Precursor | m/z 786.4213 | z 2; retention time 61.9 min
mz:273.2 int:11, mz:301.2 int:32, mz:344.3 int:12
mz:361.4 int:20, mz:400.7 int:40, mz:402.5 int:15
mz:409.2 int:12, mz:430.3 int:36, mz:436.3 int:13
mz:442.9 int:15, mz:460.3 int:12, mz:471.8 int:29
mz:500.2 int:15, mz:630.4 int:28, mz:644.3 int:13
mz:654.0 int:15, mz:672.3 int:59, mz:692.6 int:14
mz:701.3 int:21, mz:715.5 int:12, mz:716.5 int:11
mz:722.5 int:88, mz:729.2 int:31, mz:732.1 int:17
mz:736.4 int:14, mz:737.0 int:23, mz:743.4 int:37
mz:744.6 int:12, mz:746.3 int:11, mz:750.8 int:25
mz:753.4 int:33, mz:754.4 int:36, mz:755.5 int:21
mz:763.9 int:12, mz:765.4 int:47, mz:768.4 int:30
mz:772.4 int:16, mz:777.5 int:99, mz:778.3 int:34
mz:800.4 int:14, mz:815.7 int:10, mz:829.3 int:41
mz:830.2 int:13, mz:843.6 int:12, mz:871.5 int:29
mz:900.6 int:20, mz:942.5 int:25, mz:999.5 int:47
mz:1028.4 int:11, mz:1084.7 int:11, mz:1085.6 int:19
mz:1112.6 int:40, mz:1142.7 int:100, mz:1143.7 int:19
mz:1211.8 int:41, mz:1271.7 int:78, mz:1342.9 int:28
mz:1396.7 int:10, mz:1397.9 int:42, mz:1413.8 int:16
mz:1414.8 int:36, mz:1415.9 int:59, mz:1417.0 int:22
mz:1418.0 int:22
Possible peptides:
1) (+229.16)-AEGGQAGAAGLVGER: 99%
Theoretical neutral mass: 1570.8266 Da
Mass error: +0.9 ppm
Cleavages seen: 12 of 14
From protein: small monomeric GTPase (PAPYR_2199, A0ABQ8UXY5)
Residues: 350-364
Organism: Paratrimastix pyriformis
Residues whose order the peaks leave open: G4-Q5, G13-E14
Peak identities:
* 1142.7 = y13
* 777.5 = parent-H2O²⁺
* 1271.7 = y14
* 672.3 = b5
* 999.5 = b10
* 1397.9 = b14
* 829.3 = y9
* 1211.8 = b12
* 1112.6 = b11
* 743.4 = b6
* 430.3 = b2
* 301.2 = b1
* 871.5 = b8
* 630.4 = y6
* 942.5 = b9
* 701.3 = y7
* 361.4 = y3
* 900.6 = y10
* 1143.7 = y13 13C
* 1085.6 = y12
* 772.4 = y8
* 800.4 = b7
* 830.2 = y9 13C
* 344.3 = y3-NH3
* 744.6 = b6 13C
* 715.5 = a6
* 460.3 = y4
* 273.2 = a1

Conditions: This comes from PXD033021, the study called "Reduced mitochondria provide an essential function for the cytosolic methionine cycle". The sample analysed here came from Paratrimastix pyriformis. Recorded for this sample: material: cells; tmt channels: differential centrifugation subcellular fractions (LOPIT). The sample was digested using trypsin. Instrument: Orbitrap Fusion, CID. Fragment masses are of low resolution, good to about 0.5 m/z.